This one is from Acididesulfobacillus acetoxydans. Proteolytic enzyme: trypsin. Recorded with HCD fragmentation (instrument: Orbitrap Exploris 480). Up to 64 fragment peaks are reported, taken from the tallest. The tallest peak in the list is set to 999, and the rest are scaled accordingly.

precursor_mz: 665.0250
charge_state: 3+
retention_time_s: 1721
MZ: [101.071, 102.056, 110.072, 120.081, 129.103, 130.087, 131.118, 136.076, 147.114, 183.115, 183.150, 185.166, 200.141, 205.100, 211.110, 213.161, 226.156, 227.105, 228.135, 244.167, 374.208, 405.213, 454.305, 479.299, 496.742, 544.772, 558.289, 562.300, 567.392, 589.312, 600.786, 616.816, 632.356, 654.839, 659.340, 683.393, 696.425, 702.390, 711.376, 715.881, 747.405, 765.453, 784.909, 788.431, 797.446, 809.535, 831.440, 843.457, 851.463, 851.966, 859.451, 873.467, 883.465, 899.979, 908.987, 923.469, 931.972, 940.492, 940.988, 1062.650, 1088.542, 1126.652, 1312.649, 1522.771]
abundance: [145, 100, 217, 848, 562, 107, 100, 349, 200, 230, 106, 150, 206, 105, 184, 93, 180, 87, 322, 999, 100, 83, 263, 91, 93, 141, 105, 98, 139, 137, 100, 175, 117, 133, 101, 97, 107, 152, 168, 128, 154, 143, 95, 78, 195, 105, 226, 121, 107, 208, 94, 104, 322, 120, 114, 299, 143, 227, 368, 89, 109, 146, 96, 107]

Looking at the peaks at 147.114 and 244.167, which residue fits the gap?
Delta = 97.053; match: proline (P) (residue mass 97.053).

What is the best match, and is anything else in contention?
#1 LNGDTQTHGIM[Oxidation]IELPLPK	0.99

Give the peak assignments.
244.167: y2
129.103: y1-H2O
940.988: y17++ M+1
228.135: b2
883.465: y16++
454.305: y4
940.492: y17++
110.072: immonium H
851.966: y16-CH4SO++ M+1
200.141: a2
147.114: y1
797.446: y14++
211.110: b2-NH3
226.156: y2-H2O
1126.652: y10
101.071: immonium Q
931.972: y17-NH3++
567.392: y5
589.312: y16+++
632.356: y11++
696.425: y6
130.087: y1-NH3
851.463: y16-CH4SO++
659.340: p-NH3+++
102.056: immonium E
788.431: y14-H2O++